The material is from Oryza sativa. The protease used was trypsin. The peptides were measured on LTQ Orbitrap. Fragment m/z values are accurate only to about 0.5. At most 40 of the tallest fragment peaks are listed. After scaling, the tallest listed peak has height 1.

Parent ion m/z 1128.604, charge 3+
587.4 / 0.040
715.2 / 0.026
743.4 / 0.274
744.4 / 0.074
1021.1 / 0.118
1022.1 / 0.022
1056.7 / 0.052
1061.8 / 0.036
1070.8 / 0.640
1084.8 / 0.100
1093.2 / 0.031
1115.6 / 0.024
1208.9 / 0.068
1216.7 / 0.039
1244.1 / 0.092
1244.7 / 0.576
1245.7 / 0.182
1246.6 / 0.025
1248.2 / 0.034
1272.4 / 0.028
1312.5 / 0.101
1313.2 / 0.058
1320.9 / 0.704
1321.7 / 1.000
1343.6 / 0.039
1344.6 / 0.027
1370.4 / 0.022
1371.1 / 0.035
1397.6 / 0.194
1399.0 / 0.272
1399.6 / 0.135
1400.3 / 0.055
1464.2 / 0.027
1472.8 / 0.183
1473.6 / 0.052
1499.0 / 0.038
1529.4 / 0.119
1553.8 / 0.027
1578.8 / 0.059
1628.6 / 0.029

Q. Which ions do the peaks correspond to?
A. 1244.7 [y(11)]; 1343.6 [y(12)]; 1084.8 [y(19)^2+]; 1208.9 [y(21)^2+]; 1244.1 [y(22)^2+]; 1320.9 [y(24)^2+]; 1399.6 [y(26)^2+]; 1472.8 [y(27)^2+]; 1529.4 [y(28)^2+]; 1578.8 [y(29)^2+]; 1628.6 [y(30)^2+]; 587.4 [b(5)]; 743.4 [b(7)]; 1115.6 [b(11)]; 1216.7 [b(12)]; 1021.1 [b(19)^2+]; 1070.8 [b(20)^2+]; 1399.0 [b(26)^2+]; 1499.0 [b(28)^2+]; 1397.6 [b(14)-17]; 1061.8 [b(20)-18^2+]; 1553.8 [b(29)-18^2+]; 1312.5 [y(24)-18^2+ or y(24)-17^2+]; 744.4 [b(7) 13C]; 1245.7 [y(11) 13C]; 1344.6 [y(12) 13C]

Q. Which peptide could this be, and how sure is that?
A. KVVLFGVPGAFTPTC[+57.0215]SNQHVPGFINQAEQLK
Match confidence: confident, 99%

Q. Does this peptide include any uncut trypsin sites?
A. 1: after K1.

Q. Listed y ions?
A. y11, y12, y19, y21, y22, y24, y26, y27, y28, y29 and y30.

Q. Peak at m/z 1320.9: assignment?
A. m/z 1320.9 corresponds to y(24)^2+, i.e. the last 24 residues (PGAFTPTCSNQHVPGFINQAEQLK), charge 2+.